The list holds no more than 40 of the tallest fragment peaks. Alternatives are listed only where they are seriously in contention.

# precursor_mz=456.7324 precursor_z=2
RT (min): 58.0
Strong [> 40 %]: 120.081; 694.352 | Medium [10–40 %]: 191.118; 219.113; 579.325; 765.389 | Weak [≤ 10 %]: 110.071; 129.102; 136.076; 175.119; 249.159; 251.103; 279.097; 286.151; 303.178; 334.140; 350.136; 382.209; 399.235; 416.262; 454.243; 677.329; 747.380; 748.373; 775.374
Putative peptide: FADYLQR
Certainty: 99%
Also possible: n/a
Calculated monoisotopic mass: 911.4501 Da
Error: +0.1 ppm
Backbone bonds with an ion: 6 of 6
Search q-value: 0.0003
Neutral mass: 911.450 Da
Order not fixed by the main ion series: none
Annotated peaks: 120.081 is imm. F | 136.076 is imm. Y | 175.119 is y_1 | 191.118 is a_2 | 219.113 is b_2 | 251.103 is int DY-CO | 279.097 is int DY | 286.151 is y_2-NH3 | 303.178 is y_2 | 334.140 is b_3 | 350.136 is int ADY | 399.235 is y_3-NH3 | 416.262 is y_3 | 579.325 is y_4 | 677.329 is y_5-NH3 | 694.352 is y_5 | 747.380 is y_6-H2O | 765.389 is y_6

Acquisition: Species in the dataset: Ramazzottius varieornatus and Hypsibius exemplaris. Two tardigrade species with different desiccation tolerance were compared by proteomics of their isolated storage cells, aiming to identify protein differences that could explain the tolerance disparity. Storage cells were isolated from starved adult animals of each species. Recorded for this sample: material: storage cells; treatment: starved 48 h. Peptides were produced with trypsin as the protease. The peptide ions were fragmented by HCD; the mass spectrometer was Orbitrap Exploris 480.